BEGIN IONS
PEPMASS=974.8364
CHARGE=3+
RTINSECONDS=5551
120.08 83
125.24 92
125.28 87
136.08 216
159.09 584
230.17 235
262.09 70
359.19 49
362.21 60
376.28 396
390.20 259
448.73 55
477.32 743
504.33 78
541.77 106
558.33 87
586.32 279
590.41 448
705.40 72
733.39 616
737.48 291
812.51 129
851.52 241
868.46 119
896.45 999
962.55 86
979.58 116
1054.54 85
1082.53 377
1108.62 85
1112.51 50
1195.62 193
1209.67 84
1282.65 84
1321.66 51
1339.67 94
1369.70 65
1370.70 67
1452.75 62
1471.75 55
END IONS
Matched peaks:
ion	m/z
y1 +K[TMT6plex]	376.28
y2 +T	477.32
y3 +I	590.41
y4 +F	737.48
y5 +N	851.52
y6 +Q	979.58
y7 +E	1108.62
y8 +T	1209.67
y9 +C[Carbamidomethyl]	1369.70
b1 +[TMT6plex]-C[Carbamidomethyl]	390.20
b3 +PV	586.32
b4 +F	733.39
b5 +Y	896.45
b6 +W	1082.53
b7 +L	1195.62
b8 +S	1282.65
b9 +G	1339.67
b10 +L	1452.75
y6-NH3	962.55
b9-H2O	1321.66
a1	362.21
a3	558.33
a4	705.40
a5	868.46
a6	1054.54
int TC[Carbamidomethyl]	262.09
int SGLT	359.19
imm. F	120.08
imm. Y	136.08
imm. W	159.09
tag ion	230.17
y9 M+1	1370.70
Suggested sequence: [TMT6plex]-C[Carbamidomethyl]PVFYWLSGLTC[Carbamidomethyl]TEQNFITK[TMT6plex] (99%)
Molecular formula: C129[13C]8H206N28[15N]2O36S2
Calculated monoisotopic mass: 2921.4862 Da
Error: +0.4 ppm
Intensity explained: 92%
From protein: S-formylglutathione hydrolase (esd, A0A8C5FN20)
Residues: 121-140

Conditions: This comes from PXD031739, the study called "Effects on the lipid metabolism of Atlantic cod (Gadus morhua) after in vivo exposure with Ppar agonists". Species of origin: Gadus morhua. Recorded for this sample: material: liver. The digest was prepared with trypsin. How were the spectra acquired? On Q Exactive, using HCD.